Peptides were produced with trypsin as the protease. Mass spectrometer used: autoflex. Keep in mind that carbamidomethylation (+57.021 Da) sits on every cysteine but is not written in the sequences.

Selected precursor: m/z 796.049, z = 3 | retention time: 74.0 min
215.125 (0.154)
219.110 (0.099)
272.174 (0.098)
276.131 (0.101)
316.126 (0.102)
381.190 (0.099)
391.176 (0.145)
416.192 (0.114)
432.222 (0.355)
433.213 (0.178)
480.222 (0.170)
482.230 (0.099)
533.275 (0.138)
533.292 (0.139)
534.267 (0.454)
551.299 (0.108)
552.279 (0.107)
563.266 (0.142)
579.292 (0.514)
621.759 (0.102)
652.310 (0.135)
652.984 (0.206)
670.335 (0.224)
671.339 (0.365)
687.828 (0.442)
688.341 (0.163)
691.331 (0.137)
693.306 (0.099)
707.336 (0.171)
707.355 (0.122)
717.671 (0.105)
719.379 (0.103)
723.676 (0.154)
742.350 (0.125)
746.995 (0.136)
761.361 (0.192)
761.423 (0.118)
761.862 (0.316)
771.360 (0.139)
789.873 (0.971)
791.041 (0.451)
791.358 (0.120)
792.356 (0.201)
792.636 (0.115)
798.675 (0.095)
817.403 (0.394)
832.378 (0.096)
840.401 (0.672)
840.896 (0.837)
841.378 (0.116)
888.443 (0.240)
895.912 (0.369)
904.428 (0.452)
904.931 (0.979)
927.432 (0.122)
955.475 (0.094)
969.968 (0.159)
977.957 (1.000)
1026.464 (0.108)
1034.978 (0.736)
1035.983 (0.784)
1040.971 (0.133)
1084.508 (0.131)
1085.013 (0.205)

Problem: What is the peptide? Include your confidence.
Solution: FAVNFQTGFSGNDIAFHFNPR
Assignment confidence: 99%
Other possibilities: none found

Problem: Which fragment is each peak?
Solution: 272.174 [y2]; 533.275 [y4]; 670.335 [y5]; 817.403 [y6]; 888.443 [y7]; 687.828 [y12^2+]; 761.361 [y13^2+]; 789.873 [y14^2+]; 840.401 [y15^2+]; 904.428 [y16^2+]; 977.957 [y17^2+]; 1034.978 [y18^2+]; 1084.508 [y19^2+]; 219.110 [b2]; 432.222 [b4]; 579.292 [b5]; 707.355 [b6]; 927.432 [b17^2+]; 895.912 [y16-17^2+]; 1026.464 [y18-17^2+]; 791.358 [b7-17]; 276.131 [internal FQ]; 761.862 [y13^2+ M+1]; 840.896 [y15^2+ M+1]; 1085.013 [y19^2+ M+1]

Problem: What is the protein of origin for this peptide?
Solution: Galectin-9 (LGALS9, O00182), residues 45 to 65.

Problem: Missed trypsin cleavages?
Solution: No missed sites.